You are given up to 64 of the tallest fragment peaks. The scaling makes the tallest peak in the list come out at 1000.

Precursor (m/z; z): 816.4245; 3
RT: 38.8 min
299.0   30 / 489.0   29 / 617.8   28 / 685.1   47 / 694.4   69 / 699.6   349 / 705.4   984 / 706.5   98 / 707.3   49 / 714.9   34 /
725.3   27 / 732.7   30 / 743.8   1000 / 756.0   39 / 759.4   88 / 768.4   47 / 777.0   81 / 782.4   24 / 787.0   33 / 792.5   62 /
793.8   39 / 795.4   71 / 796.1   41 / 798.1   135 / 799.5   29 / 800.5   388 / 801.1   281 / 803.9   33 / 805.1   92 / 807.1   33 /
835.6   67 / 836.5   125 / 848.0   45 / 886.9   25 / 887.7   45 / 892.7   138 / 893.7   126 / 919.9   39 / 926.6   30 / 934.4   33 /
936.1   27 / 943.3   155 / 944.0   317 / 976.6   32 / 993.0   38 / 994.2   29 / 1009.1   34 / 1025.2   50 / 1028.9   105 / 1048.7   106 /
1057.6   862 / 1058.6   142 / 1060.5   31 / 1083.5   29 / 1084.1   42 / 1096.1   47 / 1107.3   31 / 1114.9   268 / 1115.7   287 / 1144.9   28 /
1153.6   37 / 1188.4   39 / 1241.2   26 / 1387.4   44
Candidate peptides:
1. AFDPMTNAPSEVSAAQLKELSLK: 0.90
Modifications: none | Calculated mass: 2446.2414 Da | Precursor error: +4.2 ppm | Matched intensity: 54% | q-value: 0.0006 | Taxon: Trichococcus patagoniensis | Neutral mass: 2446.252 Da | Order taken from the database: A1-F2, N7-A8, P9-K23
Ion assignments: 705.4 = y20 3+, 743.8 = y21 3+, 759.4 = b7-H2O, 800.5 = y15 2+, 892.7 = y17 2+, 944.0 = y18 2+, 1009.1 = y19 2+, 1048.7 = y20-H2O 2+, 1057.6 = y20 2+, 1114.9 = y21 2+

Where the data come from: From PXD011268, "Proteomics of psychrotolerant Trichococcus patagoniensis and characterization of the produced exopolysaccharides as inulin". Sampled organism(s): Trichococcus patagoniensis. Conditions of this sample: strain: DSM 18806T; material: cells; treatment: growth at 30 °C; extract: French press lysate, in-gel tryptic digest; fraction: gel slice a. Protein digestion was performed with trypsin. Fragmentation: CID; instrument: LTQ Orbitrap. Fragment m/z values are accurate only to about 0.5.